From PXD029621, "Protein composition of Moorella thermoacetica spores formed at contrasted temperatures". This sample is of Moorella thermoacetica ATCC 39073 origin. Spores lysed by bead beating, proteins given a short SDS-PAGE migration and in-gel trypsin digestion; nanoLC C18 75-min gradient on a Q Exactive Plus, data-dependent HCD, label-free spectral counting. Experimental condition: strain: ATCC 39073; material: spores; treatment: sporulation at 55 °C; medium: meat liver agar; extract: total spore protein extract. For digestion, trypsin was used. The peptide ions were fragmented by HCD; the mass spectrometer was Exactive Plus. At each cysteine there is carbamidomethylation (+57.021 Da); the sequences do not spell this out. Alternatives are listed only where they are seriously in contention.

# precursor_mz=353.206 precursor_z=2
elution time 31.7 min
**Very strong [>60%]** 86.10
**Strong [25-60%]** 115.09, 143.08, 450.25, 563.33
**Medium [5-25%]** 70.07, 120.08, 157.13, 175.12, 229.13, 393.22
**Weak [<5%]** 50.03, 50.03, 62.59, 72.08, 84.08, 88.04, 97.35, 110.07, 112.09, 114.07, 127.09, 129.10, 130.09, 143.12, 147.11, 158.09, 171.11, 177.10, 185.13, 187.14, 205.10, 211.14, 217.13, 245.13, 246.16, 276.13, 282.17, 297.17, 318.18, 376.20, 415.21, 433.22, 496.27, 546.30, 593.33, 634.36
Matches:
  AALGFAR (confidence 0.99)
Modifications: none | Molecular formula: C32H52N10O8 | Monoisotopic mass: 704.3970 Da | Intensity explained: 89% | Backbone bonds with an ion: 6 of 6 | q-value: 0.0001 | Residues the ladder does not order: none
Ions assigned:
86.10,Imm-L/I
450.25,y4
115.09,a2
563.33,y5
143.08,b2
175.12,y1
393.22,y3
120.08,Imm-F
157.13,int AL-CO
229.13,y2-NH3
282.17,y5++
171.11,int LG
246.16,y2
634.36,y6
185.13,int AL
143.12,int LG-CO
433.22,y4-NH3
158.09,y1-NH3
205.10,int GF
276.13,int GFA
318.18,int LGF
546.30,y5-NH3
376.20,y3-NH3
112.09,Imm-R-NH3
177.10,int GF-CO